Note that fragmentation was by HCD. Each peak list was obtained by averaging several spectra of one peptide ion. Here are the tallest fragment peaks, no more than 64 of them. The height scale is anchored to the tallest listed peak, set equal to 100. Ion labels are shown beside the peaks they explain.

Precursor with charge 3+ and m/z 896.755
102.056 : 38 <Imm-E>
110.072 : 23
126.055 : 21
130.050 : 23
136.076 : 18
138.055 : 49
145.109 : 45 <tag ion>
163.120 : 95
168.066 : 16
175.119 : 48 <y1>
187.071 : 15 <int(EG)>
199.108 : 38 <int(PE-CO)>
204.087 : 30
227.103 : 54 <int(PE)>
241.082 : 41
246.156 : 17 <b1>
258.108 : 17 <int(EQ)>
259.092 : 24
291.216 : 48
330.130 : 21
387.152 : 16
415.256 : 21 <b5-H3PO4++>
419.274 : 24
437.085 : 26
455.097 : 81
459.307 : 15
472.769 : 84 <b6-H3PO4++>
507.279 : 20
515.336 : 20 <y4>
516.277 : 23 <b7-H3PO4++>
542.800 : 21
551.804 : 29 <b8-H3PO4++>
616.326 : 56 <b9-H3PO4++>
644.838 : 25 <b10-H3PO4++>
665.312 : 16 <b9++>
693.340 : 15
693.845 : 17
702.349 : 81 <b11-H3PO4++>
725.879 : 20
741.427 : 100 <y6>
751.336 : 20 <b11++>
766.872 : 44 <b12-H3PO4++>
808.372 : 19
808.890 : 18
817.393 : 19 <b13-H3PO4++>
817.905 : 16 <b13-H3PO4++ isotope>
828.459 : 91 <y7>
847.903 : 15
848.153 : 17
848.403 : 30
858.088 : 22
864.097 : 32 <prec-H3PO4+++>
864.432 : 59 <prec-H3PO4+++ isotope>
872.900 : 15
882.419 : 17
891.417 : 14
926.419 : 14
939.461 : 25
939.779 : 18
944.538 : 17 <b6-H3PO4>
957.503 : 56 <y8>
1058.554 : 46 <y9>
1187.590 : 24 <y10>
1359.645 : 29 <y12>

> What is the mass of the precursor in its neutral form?
2687.243 Da = 3 × (m/z − 1.00728).

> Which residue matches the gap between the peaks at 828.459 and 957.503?
The two peaks differ by 129.044; this matches glutamate (E), residue mass 129.043.

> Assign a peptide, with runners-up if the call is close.
- (itraq4)-TLK(itraq4)ES(ph)DSAEGDETESPEQLVR (confidence 90%)
- (itraq4)-T(ph)LK(itraq4)ESDSAEGDETESPEQLVR (confidence 5%)

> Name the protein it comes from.
DENN domain-containing protein 1A (Dennd1a, Q8K382), residues 532 to 552.

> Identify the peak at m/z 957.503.
Ion y8 is the peak at m/z 957.503: the last 8 residues (ESPEQLVR), charge 1+.

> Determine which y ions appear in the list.
y1, y4, y6, y7, y8, y9, y10 and y12.